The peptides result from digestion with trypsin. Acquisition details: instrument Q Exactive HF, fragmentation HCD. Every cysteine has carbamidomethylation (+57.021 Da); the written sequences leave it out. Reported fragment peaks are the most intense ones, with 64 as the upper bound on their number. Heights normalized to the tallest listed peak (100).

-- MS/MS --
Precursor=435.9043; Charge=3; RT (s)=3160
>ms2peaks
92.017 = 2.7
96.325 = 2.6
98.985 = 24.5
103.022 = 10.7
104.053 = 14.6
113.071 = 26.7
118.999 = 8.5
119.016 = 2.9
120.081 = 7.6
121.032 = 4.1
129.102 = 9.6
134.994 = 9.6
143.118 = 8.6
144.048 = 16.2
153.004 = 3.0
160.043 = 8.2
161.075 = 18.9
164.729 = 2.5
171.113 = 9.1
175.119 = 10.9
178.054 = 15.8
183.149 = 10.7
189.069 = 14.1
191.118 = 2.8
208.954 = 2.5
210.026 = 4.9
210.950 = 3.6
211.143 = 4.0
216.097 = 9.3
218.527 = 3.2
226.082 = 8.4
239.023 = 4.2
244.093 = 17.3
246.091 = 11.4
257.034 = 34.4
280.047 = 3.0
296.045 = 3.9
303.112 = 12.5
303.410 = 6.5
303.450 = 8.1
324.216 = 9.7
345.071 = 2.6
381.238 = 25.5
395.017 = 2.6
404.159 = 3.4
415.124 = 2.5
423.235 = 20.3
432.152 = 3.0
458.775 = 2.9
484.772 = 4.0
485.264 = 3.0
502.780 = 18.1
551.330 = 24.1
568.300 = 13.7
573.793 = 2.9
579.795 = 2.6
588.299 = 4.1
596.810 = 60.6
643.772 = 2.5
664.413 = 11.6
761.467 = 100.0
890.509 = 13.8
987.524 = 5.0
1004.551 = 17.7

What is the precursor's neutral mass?
Using (m/z − 1.00728) × 3, the mass is 1304.691 Da.

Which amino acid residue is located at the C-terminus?
Arginine (R).

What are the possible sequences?
LGMNEPIKTFR [99%]

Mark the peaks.
m/z 175.119: y1
m/z 423.235: y3
m/z 551.330: y4
m/z 664.413: y5
m/z 761.467: y6
m/z 381.238: y6++
m/z 890.509: y7
m/z 1004.551: y8
m/z 502.780: y8++
m/z 568.300: y9++
m/z 596.810: y10++
m/z 171.113: b2
m/z 987.524: y8-NH3
m/z 588.299: y10-NH3++
m/z 143.118: a2
m/z 161.075: int GM-CO
m/z 183.149: int PI-CO
m/z 189.069: int GM
m/z 211.143: int PI
m/z 216.097: int NE-CO
m/z 226.082: int NE-H2O
m/z 244.093: int NE
m/z 246.091: int MN
m/z 303.112: int GMN
m/z 432.152: int GMNE
m/z 104.053: immonium M
m/z 120.081: immonium F

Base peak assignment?
That's y6 at m/z 761.467, in other words the last 6 residues (PIKTFR), charge 1+.

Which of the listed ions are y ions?
y1, y3, y4, y5, y6, y7, y8, y9 and y10.

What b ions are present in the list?
b2.